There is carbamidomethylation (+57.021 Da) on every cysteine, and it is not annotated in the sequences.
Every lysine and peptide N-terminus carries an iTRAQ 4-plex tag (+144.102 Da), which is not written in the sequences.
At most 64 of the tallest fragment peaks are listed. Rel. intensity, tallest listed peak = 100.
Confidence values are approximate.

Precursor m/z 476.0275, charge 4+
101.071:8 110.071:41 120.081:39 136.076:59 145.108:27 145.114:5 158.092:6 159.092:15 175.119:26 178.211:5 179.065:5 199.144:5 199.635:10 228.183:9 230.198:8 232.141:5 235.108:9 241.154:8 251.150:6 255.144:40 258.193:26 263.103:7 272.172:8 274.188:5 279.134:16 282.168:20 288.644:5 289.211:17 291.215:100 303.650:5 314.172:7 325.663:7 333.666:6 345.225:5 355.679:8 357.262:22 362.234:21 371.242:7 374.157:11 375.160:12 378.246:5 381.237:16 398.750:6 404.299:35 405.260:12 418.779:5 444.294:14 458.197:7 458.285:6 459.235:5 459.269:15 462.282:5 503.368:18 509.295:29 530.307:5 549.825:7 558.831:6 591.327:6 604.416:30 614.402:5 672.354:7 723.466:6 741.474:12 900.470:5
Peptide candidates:
- HVQYLDFLHTVIK: high
Modified residues: only the fixed ones
Chemical formula: C85[13C]6H141N21[15N]2O21
Calculated monoisotopic mass: 1900.0814 Da
Share of listed intensity explained: 57%
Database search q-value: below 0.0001
Source protein: Inositol 1,4,5-trisphosphate-gated calcium channel ITPR3 (Itpr3, P70227)
Organism: Mus musculus
Order not shown by the fragments: F7-L8
Peak labels: 291.215 is y1, 136.076 is imm Y, 110.071 is imm H, 120.081 is imm F, 404.299 is y2, 604.416 is y4, 509.295 is b3, 145.108 is tag ion, 362.234 is y5-H2O^2, 282.168 is b1, 503.368 is y3, 381.237 is b2, 741.474 is y5, 235.108 is DF-CO internal, 101.071 is imm Q, 371.242 is y5^2, 672.354 is b4, 263.103 is DF internal, 549.825 is y8-H2O^2, 251.150 is LH internal, 558.831 is y8^2, 723.466 is y5-H2O, 418.779 is y6-H2O^2, 900.470 is b6, 274.188 is y1-NH3

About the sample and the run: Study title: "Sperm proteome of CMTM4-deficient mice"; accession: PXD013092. Species: Mus musculus. The sample: material: sperm; itraq mix: Cmtm4 knockout and wild type. Digestion enzyme: trypsin. Mass spectrometer used: Q Exactive.